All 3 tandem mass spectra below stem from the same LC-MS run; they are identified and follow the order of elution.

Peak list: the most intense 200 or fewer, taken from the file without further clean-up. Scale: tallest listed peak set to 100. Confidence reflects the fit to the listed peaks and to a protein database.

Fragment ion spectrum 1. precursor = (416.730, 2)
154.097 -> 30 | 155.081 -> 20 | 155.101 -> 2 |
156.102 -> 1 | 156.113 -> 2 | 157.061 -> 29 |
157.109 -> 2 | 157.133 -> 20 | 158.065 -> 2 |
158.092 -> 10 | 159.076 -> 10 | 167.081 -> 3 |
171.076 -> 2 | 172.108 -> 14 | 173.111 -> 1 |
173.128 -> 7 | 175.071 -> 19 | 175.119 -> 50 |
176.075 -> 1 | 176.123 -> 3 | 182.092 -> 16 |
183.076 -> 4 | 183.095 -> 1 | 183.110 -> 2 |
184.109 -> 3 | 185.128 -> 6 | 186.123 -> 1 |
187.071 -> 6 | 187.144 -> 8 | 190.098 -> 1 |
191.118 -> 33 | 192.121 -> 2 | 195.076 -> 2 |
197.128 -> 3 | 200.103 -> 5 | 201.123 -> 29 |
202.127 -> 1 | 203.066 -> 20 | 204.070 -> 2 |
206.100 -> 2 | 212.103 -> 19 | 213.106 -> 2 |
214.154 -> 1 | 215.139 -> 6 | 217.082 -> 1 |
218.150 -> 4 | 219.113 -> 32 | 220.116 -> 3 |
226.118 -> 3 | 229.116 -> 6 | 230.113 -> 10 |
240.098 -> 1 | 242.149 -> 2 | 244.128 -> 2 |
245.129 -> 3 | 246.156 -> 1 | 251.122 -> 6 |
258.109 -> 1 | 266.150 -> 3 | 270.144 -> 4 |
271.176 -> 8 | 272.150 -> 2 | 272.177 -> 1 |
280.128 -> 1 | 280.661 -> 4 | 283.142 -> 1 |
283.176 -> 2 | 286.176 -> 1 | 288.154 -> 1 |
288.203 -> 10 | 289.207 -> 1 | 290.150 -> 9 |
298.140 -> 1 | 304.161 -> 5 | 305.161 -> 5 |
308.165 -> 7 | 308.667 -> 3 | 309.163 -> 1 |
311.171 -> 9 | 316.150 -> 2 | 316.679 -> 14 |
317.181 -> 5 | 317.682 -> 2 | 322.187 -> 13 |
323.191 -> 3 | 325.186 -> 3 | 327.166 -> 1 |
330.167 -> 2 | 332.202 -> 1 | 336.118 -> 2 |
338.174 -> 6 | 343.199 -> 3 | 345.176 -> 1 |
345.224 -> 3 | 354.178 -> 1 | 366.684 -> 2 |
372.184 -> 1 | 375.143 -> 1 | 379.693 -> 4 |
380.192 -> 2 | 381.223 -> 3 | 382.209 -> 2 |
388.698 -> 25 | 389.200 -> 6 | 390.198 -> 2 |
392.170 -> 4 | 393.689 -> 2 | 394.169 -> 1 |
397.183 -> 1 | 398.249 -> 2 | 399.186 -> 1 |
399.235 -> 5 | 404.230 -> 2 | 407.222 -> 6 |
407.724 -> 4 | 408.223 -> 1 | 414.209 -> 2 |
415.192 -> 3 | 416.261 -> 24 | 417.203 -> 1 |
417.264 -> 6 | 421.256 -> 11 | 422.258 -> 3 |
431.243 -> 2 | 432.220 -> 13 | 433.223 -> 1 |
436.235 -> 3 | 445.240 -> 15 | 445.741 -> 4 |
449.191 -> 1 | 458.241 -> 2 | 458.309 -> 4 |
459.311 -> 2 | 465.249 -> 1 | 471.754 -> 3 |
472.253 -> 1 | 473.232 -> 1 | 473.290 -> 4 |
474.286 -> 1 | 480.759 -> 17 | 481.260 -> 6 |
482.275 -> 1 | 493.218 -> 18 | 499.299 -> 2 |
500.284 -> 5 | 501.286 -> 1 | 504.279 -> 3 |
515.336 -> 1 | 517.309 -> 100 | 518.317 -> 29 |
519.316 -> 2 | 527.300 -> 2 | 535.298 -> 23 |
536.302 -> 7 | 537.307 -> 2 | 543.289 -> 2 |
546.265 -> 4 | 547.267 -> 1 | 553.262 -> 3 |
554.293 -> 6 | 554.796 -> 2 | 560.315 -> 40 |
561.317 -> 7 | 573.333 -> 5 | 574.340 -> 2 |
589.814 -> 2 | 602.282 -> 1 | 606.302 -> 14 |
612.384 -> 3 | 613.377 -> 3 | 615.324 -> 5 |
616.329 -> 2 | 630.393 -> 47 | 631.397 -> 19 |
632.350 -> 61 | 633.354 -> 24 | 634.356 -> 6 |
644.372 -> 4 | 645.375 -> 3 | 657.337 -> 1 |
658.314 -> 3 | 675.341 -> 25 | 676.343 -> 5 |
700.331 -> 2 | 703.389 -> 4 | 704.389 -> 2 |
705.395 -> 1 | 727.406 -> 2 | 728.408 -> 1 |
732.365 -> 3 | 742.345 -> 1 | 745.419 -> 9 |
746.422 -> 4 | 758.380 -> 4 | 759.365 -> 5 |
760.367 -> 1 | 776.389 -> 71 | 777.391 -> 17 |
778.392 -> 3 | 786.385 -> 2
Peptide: SDITQLR
Probability correct: 99%
Monoisotopic mass: 831.4450 Da
Explained intensity: 25%
Protein's organism: Ruegeria pomeroyi
Observed mass: 831.445 Da
Matched peaks: 175.119 [y1]; 288.203 [y2]; 517.309 [y4]; 630.393 [y5]; 745.419 [y6]; 203.066 [b2]; 316.150 [b3]; 157.109 [y1-H2O]; 158.092 [y1-NH3]; 271.176 [y2-NH3]; 398.249 [y3-H2O]; 399.235 [y3-NH3]; 499.299 [y4-H2O]; 500.284 [y4-NH3]; 612.384 [y5-H2O]; 727.406 [y6-H2O]; 298.140 [b3-H2O]; 399.186 [b4-H2O]; 175.071 [a2]; 288.154 [a3]; 325.186 [int. ITQ-H2O]; 330.167 [int. DIT]; 343.199 [int. ITQ]; 176.075 [a2 M+1]; 176.123 [y1 M+1]; 204.070 [b2 M+1]; 272.177 [y2-NH3 M+1]; 289.207 [y2 M+1]; 501.286 [y4-NH3 M+1]; 518.317 [y4 M+1]; 519.316 [y4 M+2]; 631.397 [y5 M+1]; 728.408 [y6-H2O M+1]; 746.422 [y6 M+1]
Probably mixed in: AAFAITDKQER/3 at m/z 417.22, with 290.150 [b3]; 304.161 [y2]; 432.220 [y3]; 560.315 [y4]; 675.341 [y5]; 776.389 [y6]

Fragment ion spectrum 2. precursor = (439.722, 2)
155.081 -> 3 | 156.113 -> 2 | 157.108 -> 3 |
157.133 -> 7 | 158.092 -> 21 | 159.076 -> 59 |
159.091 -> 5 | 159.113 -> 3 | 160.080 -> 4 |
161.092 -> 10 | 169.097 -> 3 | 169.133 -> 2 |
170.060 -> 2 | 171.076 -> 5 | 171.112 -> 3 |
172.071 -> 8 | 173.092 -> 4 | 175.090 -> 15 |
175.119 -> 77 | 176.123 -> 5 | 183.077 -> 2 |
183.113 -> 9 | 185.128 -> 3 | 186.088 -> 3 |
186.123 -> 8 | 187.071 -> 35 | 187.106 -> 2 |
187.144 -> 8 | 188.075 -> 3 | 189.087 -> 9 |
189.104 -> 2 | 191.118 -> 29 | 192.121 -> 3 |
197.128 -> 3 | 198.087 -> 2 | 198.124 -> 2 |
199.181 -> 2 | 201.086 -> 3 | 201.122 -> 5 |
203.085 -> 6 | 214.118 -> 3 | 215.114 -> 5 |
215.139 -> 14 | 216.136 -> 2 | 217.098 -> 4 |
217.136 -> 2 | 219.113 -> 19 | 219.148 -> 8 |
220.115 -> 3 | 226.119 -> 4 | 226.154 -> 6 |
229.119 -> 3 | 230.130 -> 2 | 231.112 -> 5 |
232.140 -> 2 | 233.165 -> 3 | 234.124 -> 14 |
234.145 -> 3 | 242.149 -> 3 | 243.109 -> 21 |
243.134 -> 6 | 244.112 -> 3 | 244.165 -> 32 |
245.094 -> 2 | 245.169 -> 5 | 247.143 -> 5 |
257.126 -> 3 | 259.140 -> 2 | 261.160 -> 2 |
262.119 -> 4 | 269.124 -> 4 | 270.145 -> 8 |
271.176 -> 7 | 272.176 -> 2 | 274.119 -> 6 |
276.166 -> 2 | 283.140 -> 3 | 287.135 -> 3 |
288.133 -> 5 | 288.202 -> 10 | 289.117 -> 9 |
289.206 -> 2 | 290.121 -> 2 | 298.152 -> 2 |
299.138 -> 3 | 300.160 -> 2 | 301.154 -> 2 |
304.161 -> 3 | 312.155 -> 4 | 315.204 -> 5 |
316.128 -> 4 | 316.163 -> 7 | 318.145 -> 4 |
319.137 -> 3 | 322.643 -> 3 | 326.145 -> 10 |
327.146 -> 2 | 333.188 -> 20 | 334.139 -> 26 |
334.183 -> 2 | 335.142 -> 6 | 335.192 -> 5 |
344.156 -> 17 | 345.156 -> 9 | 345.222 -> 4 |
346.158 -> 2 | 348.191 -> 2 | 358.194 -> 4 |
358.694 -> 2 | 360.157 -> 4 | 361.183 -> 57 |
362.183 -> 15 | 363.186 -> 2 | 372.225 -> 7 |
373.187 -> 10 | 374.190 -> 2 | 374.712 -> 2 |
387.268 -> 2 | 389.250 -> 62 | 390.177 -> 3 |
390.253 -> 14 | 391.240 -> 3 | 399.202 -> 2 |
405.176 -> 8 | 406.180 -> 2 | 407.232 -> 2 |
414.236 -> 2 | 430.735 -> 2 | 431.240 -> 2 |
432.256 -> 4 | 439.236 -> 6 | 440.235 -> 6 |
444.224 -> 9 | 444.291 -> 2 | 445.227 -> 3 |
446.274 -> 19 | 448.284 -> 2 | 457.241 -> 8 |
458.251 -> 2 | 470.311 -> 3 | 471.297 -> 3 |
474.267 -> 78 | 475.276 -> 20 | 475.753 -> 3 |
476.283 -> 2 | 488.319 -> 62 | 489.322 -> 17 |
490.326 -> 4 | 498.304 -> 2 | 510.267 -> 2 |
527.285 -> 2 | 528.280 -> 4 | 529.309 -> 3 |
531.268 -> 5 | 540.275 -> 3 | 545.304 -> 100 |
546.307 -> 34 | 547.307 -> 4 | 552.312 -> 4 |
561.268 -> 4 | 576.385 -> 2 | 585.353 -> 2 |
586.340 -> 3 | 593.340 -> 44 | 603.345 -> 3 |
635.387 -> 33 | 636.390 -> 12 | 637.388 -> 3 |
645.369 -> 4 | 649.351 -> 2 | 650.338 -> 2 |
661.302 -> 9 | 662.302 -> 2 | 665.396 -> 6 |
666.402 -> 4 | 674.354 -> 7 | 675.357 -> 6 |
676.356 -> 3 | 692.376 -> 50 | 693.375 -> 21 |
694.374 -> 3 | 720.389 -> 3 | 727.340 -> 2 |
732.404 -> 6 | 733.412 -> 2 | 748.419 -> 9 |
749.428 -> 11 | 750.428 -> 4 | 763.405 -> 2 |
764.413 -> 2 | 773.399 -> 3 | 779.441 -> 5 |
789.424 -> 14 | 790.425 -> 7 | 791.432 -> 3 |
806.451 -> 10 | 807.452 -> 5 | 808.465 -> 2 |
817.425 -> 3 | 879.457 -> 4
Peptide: DAFAIGER
Probability correct: 99%
Monoisotopic mass: 877.4294 Da
Explained intensity: 42%
Protein's organism: Ruegeria pomeroyi
Observed mass: 877.429 Da
Matched peaks: 175.119 [y1]; 304.161 [y2]; 361.183 [y3]; 474.267 [y4]; 545.304 [y5]; 692.376 [y6]; 763.405 [y7]; 187.071 [b2]; 334.139 [b3]; 405.176 [b4]; 157.108 [y1-H2O]; 158.092 [y1-NH3]; 287.135 [y2-NH3]; 344.156 [y3-NH3]; 457.241 [y4-NH3]; 528.280 [y5-NH3]; 316.128 [b3-H2O]; 159.076 [a2]; 157.133 [int. AI-CO]; 171.112 [int. IG]; 185.128 [int. AI]; 191.118 [int. AF-CO]; 219.113 [int. AF]; 242.149 [int. AIG]; 160.080 [a2 M+1]; 176.123 [y1 M+1]; 188.075 [b2 M+1]; 192.121 [int. AF-CO M+1]; 220.115 [int. AF M+1]; 335.142 [b3 M+1]; 362.183 [y3 M+1]; 363.186 [y3 M+2]; 406.180 [b4 M+1]; 546.307 [y5 M+1]; 547.307 [y5 M+2]; 693.375 [y6 M+1]; 694.374 [y6 M+2]; 764.413 [y7 M+1]
Probably mixed in: AGNFVTLR/2 at m/z 439.25, with 243.109 [b3]; 288.202 [y2]; 389.250 [y3]; 390.177 [b4]; 488.319 [y4]; 635.387 [y5]; 749.428 [y6]; 806.451 [y7]

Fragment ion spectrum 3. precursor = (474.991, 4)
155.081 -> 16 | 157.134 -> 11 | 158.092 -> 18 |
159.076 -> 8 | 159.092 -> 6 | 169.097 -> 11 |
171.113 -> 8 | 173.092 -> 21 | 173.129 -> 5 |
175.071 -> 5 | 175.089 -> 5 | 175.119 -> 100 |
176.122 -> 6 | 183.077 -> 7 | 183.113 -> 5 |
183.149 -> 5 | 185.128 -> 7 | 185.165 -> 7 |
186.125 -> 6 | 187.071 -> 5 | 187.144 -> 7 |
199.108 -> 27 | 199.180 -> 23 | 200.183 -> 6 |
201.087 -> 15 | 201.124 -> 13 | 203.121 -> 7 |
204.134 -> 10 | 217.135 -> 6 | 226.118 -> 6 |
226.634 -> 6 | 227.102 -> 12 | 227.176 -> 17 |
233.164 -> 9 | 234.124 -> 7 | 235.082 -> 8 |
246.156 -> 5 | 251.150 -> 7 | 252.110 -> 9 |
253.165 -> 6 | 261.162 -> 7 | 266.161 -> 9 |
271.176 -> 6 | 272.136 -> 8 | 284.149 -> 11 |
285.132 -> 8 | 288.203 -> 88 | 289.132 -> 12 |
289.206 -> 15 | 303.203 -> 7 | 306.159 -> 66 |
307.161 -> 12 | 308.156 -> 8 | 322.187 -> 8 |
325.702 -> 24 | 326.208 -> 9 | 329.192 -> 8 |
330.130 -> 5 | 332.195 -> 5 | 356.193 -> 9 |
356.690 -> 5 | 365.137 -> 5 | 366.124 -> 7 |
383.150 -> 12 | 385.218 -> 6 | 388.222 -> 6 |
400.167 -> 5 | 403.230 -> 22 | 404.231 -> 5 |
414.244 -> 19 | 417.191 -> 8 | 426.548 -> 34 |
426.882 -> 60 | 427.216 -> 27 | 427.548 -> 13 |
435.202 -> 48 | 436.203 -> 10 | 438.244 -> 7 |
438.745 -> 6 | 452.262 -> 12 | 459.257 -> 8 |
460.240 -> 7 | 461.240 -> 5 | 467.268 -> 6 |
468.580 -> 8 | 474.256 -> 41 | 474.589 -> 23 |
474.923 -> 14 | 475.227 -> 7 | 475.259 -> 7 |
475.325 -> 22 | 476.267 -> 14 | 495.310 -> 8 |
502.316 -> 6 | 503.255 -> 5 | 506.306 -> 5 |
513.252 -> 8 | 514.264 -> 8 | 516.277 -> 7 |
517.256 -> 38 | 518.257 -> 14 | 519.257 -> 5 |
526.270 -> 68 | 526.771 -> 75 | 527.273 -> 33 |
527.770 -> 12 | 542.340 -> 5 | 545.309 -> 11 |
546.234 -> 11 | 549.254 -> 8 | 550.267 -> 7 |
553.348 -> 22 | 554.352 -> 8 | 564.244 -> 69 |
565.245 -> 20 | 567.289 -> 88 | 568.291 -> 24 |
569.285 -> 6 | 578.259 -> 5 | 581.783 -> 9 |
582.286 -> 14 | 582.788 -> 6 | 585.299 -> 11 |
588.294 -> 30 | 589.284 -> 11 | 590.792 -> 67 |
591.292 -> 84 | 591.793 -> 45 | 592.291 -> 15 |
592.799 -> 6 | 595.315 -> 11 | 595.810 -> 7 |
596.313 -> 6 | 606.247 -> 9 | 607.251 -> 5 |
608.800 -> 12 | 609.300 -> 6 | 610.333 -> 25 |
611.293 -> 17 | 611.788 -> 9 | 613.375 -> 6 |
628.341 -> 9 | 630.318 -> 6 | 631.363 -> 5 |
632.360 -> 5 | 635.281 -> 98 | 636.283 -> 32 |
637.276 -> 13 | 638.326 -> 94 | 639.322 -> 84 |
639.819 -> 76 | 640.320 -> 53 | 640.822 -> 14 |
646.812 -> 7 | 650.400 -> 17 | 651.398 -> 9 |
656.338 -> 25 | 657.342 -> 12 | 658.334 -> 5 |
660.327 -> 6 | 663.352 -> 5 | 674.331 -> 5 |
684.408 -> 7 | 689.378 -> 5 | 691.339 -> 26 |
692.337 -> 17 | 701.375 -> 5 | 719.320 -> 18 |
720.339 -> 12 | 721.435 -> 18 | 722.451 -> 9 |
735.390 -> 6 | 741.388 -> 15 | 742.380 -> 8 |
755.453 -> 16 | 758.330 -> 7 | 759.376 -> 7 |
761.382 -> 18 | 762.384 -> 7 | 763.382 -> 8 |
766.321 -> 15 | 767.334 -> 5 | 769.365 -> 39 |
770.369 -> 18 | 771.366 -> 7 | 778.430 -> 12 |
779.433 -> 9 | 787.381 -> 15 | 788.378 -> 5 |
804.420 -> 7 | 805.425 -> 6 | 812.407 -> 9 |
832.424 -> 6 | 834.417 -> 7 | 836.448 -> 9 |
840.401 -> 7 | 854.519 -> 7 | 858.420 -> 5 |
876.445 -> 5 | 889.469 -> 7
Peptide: MNHFLDIHKTDAADLR
Probability correct: 90%
Monoisotopic mass: 1895.9312 Da
Explained intensity: 11%
Protein's organism: Ruegeria pomeroyi
Observed mass: 1895.935 Da
Matched peaks: 175.119 [y1]; 288.203 [y2]; 403.230 [y3]; 545.309 [y5]; 660.327 [y6]; 761.382 [y7]; 889.469 [y8]; 383.150 [b3]; 758.330 [b6]; 158.092 [y1-NH3]; 271.176 [y2-NH3]; 385.218 [y3-H2O]; 365.137 [b3-H2O]; 366.124 [b3-NH3]; 183.077 [b3-H2O++]; 176.122 [y1 M+1]; 289.206 [y2 M+1]; 404.231 [y3 M+1]; 762.384 [y7 M+1]
Probably mixed in: EALRDAMAEEMR/3 at m/z 474.55, with 201.087 [b2]; 306.159 [y2]; 435.202 [y3]; 564.244 [y4]; 585.299 [b5]; 635.281 [y5]; 656.338 [b6]; 766.321 [y6]; 787.381 [b7]; 858.420 [b8]

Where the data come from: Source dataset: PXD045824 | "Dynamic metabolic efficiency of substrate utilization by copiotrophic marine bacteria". The study covers Alteromonas macleodii and Ruegeria pomeroyi DSS-3. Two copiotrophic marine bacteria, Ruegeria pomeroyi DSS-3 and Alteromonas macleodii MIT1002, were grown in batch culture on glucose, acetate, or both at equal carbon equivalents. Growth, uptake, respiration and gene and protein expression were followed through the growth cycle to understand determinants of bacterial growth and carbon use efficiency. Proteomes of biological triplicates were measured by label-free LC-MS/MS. The sample: strain: DSS-3; material: cells; medium: glucose + acetate. The protease here was trypsin. Acquisition was done on Orbitrap Fusion.